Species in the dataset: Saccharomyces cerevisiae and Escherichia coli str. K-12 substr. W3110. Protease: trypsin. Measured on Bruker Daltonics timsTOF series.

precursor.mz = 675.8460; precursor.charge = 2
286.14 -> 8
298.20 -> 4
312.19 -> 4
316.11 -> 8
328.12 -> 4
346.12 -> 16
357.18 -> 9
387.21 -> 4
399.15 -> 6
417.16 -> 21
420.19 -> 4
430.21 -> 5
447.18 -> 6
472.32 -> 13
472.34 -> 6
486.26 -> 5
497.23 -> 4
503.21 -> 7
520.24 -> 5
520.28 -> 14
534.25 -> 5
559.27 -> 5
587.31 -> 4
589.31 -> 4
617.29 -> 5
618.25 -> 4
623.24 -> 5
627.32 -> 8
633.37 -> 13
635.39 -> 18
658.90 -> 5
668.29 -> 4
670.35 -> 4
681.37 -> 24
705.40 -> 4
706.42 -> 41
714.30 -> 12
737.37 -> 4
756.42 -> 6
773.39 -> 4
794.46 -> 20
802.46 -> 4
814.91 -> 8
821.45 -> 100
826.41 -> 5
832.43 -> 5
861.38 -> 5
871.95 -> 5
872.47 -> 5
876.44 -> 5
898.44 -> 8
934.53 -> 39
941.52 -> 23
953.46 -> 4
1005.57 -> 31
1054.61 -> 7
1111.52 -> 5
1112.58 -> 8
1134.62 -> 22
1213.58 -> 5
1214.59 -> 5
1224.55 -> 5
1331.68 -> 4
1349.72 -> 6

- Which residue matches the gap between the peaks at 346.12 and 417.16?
  Difference 71.04, in line with alanine (A) (residue mass 71.04).

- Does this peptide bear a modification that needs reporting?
  No modifications to list.

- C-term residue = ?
  R, arginine.

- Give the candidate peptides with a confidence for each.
  TDEAIDAYIALR
Match probability: 99%

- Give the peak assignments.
  316.11,internal DEA
328.12,b3-H2O
346.12,b3
399.15,b4-H2O
417.16,b4
472.32,y4
635.39,y5
706.42,y6
821.45,y7
934.53,y8
1005.57,y9
1134.62,y10

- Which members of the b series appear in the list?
  b3 and b4.

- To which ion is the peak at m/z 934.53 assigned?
  The ion at m/z 934.53 is y8, corresponding to the last 8 residues (IDAYIALR), charge 1+.

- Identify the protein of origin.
  Glutamine synthetase (glnA, P0A9C7, Escherichia coli), residues 436 to 447.

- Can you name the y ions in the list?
  y4, y5, y6, y7, y8, y9 and y10.